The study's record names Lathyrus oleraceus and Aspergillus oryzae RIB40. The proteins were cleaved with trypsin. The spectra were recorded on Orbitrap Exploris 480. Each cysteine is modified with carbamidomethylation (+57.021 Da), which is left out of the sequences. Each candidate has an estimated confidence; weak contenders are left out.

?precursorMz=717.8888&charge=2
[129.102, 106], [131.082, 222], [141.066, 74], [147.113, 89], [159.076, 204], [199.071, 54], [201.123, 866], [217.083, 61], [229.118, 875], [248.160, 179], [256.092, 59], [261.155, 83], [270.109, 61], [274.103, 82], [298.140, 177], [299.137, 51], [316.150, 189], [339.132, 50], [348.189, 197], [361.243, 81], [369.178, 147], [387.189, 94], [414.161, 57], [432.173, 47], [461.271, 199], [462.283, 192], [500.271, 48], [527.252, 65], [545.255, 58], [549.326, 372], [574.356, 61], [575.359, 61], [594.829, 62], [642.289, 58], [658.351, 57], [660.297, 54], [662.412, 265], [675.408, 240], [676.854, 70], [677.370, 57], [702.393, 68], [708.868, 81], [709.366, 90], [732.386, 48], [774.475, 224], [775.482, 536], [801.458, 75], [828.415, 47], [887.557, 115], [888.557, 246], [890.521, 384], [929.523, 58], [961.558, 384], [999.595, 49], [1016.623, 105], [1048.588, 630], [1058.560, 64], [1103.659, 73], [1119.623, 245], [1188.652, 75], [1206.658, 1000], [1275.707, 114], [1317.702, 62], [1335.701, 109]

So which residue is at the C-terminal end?
Lysine [K].

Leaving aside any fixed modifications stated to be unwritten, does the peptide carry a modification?
No, nothing to report.

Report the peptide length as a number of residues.
Number of residues: 14.

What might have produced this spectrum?
VESASADLISTITK
Assignment confidence: 99%

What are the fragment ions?
y1-H2O = 129.10, y1 = 147.11, ES-H2O internal = 199.07, a2 = 201.12, ES internal = 217.08, b2 = 229.12, y2 = 248.16, b3-H2O = 298.14, b3 = 316.15, y3 = 361.24, b4-H2O = 369.18, b4 = 387.19, b6-H2O = 527.25, b6 = 545.26, y5 = 549.33, y12-H2O++ = 594.83, y6 = 662.41, precursor-NH3++ = 709.37, y7 = 775.48, y8 = 890.52, y9 = 961.56, y10 = 1048.59, y11 = 1119.62, y12-H2O = 1188.65, y12 = 1206.66, y13-H2O = 1317.70, y13 = 1335.70
Probably mixed in: GTDGSQIVTILSNK/2 at m/z 716.89, with b2 = 159.08, y2 = 261.16, b3 = 274.10, y3 = 348.19, y4 = 461.27, y5 = 574.36, y6 = 675.41, y7 = 774.48, y8 = 887.56